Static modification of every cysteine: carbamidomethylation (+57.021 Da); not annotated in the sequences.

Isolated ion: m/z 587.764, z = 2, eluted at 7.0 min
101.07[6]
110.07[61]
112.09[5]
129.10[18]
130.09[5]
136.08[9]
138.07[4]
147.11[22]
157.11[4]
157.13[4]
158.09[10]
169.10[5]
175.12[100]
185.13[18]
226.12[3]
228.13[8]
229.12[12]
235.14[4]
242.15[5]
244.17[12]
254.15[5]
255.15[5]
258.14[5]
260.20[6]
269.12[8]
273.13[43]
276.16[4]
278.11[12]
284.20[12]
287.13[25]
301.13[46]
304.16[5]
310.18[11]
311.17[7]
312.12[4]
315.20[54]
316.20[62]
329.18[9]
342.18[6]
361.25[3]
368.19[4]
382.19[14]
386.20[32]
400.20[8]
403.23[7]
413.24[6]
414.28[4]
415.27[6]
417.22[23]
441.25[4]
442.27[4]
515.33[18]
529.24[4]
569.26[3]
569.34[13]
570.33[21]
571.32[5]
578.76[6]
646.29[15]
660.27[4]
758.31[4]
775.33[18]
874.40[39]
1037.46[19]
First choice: HYVEGGDAGNR
Estimated confidence: near certain
Intensity explained: 47%
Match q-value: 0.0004
Neutral mass: 1173.513 Da
Termini: one end was not made by the enzyme
Fragment ions: H immonium at 110.07, R-NH3 immonium at 112.09, Y immonium at 136.08, y(1)-H2O at 157.11, y(1)-NH3 at 158.09, y(1) at 175.12, int(VE) at 229.12, a(2) at 273.13, b(2) at 301.13, b(3)-H2O at 382.19, b(3) at 400.20, y(4) at 417.22, b(4) at 529.24, p-H2O++ at 578.76, y(7) at 646.29, b(7) at 758.31, y(8) at 775.33, y(9) at 874.40, y(10) at 1037.46

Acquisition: Species sampled: Arabidopsis thaliana. Sample details: material: anthers; time: flower stage 12-15; genotype: QQS overexpression (35S:QQS-GFP); extract: anti-GFP immunoprecipitation. Proteolysis: trypsin. For these measurements the instrument was LTQ and fragmentation was done by HCD.